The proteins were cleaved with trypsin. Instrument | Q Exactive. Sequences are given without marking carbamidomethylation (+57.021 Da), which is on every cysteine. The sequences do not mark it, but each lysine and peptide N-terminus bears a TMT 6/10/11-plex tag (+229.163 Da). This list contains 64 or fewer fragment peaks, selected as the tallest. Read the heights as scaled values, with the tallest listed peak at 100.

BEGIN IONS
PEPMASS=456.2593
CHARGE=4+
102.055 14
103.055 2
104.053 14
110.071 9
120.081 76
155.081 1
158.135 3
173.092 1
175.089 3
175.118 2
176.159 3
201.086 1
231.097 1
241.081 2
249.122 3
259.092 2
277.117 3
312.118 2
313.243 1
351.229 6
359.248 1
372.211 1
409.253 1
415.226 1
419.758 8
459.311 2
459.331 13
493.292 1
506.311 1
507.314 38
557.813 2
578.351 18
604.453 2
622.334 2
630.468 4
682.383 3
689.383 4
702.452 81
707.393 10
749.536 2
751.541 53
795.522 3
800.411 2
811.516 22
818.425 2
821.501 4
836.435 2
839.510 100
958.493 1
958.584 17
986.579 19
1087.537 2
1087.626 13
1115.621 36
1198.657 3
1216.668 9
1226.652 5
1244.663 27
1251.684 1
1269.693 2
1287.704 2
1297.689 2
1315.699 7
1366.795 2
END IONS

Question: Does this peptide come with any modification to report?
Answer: No.

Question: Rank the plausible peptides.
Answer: KDHFEEAMK
Assignment confidence: very strong

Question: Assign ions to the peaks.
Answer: 102.06 [Imm-E] | 104.05 [Imm-M] | 110.07 [Imm-H] | 120.08 [Imm-F] | 173.09 [internal EA-CO] | 201.09 [internal EA] | 231.10 [internal EE-CO] | 241.08 [internal EE-H2O] | 249.12 [internal FE-CO] | 259.09 [internal EE] | 277.12 [internal FE] | 359.25 [y1-NH3] | 507.31 [y2] | 578.35 [y3] | 689.38 [y4-H2O] | 702.45 [b2] | 707.39 [y4] | 811.52 [a3] | 818.43 [y5-H2O] | 821.50 [b3-H2O] | 836.44 [y5] | 839.51 [b3] | 958.58 [a4] | 986.58 [b4] | 1087.63 [a5] | 1115.62 [b5] | 1216.67 [a6] | 1226.65 [b6-H2O] | 1244.66 [b6] | 1287.70 [a7] | 1297.69 [b7-H2O] | 1315.70 [b7]

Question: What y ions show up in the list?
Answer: y2, y3, y4 and y5.

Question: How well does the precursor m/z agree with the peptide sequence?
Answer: Error in ppm: +1.0 (calculated m/z 456.2589).

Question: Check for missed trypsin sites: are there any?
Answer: 1, on the C-terminal side of K1.